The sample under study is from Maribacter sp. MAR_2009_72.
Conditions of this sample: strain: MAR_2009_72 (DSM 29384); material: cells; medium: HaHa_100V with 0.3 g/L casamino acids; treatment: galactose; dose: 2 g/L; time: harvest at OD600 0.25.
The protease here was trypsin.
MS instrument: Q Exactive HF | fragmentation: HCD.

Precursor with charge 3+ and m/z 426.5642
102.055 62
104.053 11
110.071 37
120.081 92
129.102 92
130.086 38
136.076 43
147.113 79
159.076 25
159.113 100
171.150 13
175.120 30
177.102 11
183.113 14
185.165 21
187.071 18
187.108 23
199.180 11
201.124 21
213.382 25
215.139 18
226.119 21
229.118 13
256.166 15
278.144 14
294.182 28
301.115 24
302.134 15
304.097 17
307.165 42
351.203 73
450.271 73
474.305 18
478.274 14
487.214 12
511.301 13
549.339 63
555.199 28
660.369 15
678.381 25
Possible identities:
- SVDANLEVVGFK (99%)
Modified residues: none
Theoretical neutral mass: 1276.6663 Da
Error: +3.5 ppm
Intensity explained: 69%
Measured neutral mass: 1276.671 Da
Order taken from the database: S1-V2, A4-N5
Peak identities: {"147.113": "y1 +K", "294.182": "y2 +F", "351.203": "y3 +G", "450.271": "y4 +V", "549.339": "y5 +V", "678.381": "y6 +E", "187.108": "b2 +SV", "302.134": "b3 +D", "487.214": "b5 +AN", "129.102": "y1-H2O", "130.086": "y1-NH3", "660.369": "y6-H2O", "159.113": "a2", "159.076": "int DA-CO", "187.071": "int DA", "201.124": "int EV-CO", "229.118": "int EV", "256.166": "int VVG", "301.115": "int DAN", "102.055": "immonium E", "120.081": "immonium F"}